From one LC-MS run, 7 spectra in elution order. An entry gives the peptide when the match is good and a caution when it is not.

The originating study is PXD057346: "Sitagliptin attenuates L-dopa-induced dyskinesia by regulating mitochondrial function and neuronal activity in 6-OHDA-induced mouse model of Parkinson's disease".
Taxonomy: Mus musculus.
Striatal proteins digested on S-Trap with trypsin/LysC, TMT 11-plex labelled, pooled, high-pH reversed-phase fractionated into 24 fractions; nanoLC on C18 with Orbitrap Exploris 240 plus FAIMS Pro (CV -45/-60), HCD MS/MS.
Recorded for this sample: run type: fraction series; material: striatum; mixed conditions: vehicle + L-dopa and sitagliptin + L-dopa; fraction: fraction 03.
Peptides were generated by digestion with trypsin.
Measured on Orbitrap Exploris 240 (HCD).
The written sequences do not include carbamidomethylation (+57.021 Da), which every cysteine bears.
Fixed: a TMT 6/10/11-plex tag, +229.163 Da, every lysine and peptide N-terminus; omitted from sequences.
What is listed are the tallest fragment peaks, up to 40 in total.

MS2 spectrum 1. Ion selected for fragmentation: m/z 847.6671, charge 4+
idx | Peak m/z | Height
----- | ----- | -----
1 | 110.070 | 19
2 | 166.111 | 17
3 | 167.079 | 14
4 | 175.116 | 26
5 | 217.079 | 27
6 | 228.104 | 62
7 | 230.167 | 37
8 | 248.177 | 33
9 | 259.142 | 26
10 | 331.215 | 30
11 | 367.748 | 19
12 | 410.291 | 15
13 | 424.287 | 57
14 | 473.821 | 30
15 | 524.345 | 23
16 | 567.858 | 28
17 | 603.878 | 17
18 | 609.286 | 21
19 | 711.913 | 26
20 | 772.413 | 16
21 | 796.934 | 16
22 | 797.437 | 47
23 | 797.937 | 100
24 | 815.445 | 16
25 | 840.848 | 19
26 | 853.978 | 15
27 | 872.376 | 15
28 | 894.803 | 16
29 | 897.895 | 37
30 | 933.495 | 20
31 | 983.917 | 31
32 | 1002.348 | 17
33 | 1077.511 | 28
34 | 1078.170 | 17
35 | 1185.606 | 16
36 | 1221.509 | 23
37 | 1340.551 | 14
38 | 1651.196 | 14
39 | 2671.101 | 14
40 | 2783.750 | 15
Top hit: KFLVTSATN(+0.98)GDISCSEATGVQEDADRR isolated at M+1
Probability: 0.90
Peak labels:
166.111,y2++
175.116,y1
230.167,tag ion
259.142,y4++
331.215,y2
367.748,b2++
424.287,b3++
473.821,b4++
524.345,b5++
567.858,b6++
609.286,y11++
797.437,b11++
797.937,b11++ M+1
840.848,y15++
853.978,b12++
872.376,y7-NH3

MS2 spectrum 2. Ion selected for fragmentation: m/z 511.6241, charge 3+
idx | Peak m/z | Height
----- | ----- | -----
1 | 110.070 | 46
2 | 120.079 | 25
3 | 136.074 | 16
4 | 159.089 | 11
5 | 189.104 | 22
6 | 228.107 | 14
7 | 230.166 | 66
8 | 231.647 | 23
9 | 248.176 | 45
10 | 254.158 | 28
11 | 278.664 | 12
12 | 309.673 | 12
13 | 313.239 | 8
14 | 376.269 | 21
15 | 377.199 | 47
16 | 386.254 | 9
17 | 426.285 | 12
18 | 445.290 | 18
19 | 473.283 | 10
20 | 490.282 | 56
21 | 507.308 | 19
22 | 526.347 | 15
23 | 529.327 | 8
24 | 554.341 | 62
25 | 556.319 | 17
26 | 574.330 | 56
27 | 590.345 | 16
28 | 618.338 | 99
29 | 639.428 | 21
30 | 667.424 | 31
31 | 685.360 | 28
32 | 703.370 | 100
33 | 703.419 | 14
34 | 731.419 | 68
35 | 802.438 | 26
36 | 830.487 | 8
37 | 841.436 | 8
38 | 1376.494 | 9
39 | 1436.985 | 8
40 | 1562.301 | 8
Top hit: M(+15.99)LQLVEES(-18.01)K
Probability: 0.90
Peak labels:
230.166,tag ion
278.664,y3-H2O++
376.269,y1
377.199,b1
426.285,b2-CH4SO
445.290,y2
490.282,b2
554.341,b3-CH4SO
556.319,y3-H2O
574.330,y3
590.345,a3
618.338,b3
667.424,b4-CH4SO
685.360,y4-H2O
703.370,y4
731.419,b4
802.438,y5
830.487,b5

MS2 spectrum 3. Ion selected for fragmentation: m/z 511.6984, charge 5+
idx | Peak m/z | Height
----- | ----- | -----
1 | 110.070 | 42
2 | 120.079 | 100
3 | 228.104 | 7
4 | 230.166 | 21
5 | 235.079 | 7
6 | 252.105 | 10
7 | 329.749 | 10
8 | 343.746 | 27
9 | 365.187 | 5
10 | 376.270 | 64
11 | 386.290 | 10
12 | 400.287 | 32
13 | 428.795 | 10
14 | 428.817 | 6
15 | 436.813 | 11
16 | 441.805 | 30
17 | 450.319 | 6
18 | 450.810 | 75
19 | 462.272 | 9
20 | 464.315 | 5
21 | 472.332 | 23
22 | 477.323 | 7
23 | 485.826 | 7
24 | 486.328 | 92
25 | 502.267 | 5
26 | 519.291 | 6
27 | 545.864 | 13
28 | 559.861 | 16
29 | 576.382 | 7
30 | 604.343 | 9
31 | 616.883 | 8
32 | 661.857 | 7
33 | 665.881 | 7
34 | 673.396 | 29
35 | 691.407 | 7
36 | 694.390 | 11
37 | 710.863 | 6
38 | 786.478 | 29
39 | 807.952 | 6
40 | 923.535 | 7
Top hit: KVITAFNDGLNHLD(-18.01)SLK
Probability: 0.85
Peak labels:
110.070,Imm-H
120.079,Imm-F
230.166,tag ion
252.105,internal-NH
343.746,b2++
365.187,internal-LNH
376.270,y1
400.287,b3++
441.805,b4-H2O++
450.810,b4++
462.272,y6++
477.323,b5-H2O++
486.328,b5++
519.291,y7++
559.861,b6++
576.382,y3
604.343,y9++
616.883,b7++
661.857,y10++
665.881,b8-NH3++
673.396,y4
694.390,b9-NH3++
786.478,y5
807.952,b11-NH3++
923.535,y6

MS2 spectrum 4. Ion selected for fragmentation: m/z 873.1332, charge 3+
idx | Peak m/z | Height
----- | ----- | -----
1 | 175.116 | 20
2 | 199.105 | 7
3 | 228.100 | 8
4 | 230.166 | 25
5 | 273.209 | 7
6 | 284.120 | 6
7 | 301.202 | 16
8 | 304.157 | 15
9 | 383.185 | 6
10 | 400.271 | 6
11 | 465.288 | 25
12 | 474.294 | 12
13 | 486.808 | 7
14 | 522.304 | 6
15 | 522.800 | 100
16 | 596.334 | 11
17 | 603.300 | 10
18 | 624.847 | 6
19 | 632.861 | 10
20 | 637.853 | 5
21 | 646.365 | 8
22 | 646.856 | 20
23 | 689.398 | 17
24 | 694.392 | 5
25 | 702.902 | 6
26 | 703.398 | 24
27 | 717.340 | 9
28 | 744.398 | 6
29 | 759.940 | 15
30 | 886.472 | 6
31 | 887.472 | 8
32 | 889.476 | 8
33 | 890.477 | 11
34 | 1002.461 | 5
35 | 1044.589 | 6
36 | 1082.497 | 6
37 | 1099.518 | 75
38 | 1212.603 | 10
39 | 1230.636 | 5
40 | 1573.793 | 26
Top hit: AVGKDN(+0.98)FTLIPEGVNGIEER
Probability: 0.99
Peak labels:
175.116,y1
230.166,tag ion
273.209,a1
284.120,internal-PEG
301.202,b1
304.157,y2
383.185,internal-PEGV
400.271,b2
465.288,b5++
522.800,b6++
596.334,b7++
603.300,y5
637.853,b8-H2O++
646.856,b8++
694.392,b9-H2O++
703.398,b9++
717.340,y6
759.940,b10++
1002.461,y9
1044.589,b6
1082.497,y10-NH3
1099.518,y10
1212.603,y11
1573.793,y14

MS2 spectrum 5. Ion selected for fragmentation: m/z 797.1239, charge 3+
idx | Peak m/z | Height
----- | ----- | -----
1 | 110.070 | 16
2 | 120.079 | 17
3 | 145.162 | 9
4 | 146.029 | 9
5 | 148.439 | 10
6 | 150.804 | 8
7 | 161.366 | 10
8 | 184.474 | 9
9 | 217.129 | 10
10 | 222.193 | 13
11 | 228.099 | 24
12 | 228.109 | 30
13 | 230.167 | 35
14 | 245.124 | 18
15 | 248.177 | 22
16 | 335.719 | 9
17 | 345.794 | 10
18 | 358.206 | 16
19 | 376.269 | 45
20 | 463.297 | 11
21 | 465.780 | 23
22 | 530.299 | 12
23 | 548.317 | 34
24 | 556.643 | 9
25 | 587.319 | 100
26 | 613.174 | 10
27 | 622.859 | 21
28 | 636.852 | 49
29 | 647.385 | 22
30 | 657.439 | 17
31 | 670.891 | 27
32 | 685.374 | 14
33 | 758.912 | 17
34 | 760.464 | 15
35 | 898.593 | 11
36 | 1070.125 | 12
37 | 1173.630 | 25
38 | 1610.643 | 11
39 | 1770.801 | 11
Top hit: VKEDENVPFLLVGN(+0.98)K
Probability: 0.98
Peak labels:
120.079,Imm-F
217.129,internal-PF-CO
230.167,tag ion
245.124,internal-PF
358.206,internal-PFL
376.269,y1
465.780,b4++
530.299,b5++
548.317,y3
587.319,b6++
636.852,b7++
647.385,y4
685.374,b8++
758.912,b9++
760.464,y5
1173.630,b6

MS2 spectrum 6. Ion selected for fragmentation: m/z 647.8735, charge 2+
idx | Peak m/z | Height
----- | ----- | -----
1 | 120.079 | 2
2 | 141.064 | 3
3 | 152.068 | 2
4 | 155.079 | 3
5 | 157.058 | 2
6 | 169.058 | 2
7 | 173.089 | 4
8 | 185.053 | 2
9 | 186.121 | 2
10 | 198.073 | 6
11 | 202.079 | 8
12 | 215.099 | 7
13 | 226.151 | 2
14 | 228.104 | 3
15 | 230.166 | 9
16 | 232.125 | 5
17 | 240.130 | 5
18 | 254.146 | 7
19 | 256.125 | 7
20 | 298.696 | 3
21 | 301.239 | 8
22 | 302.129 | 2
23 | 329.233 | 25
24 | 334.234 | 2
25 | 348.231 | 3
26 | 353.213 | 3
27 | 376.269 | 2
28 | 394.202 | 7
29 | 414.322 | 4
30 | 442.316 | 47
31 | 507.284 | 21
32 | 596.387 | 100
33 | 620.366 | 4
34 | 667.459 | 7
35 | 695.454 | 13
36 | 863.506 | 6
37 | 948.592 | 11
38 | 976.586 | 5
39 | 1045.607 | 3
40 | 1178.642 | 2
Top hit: VLPGVD(-18.01)ALSNV
Probability: 0.90
Peak labels:
141.064,internal-D(-18.01)A-CO
155.079,internal-PG
169.058,internal-D(-18.01)A
202.079,internal-SN
215.099,y2-NH3
230.166,tag ion
232.125,y2
254.146,internal-PGV
301.239,a1
302.129,y3-NH3
329.233,b1
414.322,a2
442.316,b2
596.387,b4
667.459,a5
695.454,b5
863.506,b7
948.592,a8
976.586,b8
1045.607,b9-H2O

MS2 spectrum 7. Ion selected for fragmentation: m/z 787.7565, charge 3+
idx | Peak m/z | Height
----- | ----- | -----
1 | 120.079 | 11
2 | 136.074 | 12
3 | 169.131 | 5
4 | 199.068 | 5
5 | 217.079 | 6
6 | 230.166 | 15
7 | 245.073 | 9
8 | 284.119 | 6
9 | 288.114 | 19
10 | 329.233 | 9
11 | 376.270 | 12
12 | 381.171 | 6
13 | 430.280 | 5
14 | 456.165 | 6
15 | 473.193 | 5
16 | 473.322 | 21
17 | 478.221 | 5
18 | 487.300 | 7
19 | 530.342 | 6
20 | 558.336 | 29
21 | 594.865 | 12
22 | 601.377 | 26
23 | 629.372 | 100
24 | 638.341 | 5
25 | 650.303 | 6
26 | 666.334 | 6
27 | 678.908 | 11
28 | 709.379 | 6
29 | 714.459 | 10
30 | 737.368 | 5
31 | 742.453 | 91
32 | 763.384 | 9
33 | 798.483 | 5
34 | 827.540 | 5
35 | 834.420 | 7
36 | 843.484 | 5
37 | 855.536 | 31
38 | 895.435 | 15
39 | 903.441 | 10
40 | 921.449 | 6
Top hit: VTGAALIPPPGETALASLGQAS(-18.01)E
Probability: 0.30
Also possible: VTGAALIPPPGETALASLGQASE(-18.01) 0.10
Peak labels (top candidate):
199.068,y2-H2O
217.079,y2
230.166,tag ion
284.119,internal-PGE
288.114,y3
329.233,b1
381.171,internal-PPGE
430.280,b2
456.165,y5-NH3
473.193,y5
478.221,internal-PPPGE
487.300,b3
530.342,a4
558.336,b4
601.377,a5
629.372,b5
714.459,a6
742.453,b6
827.540,a7
855.536,b7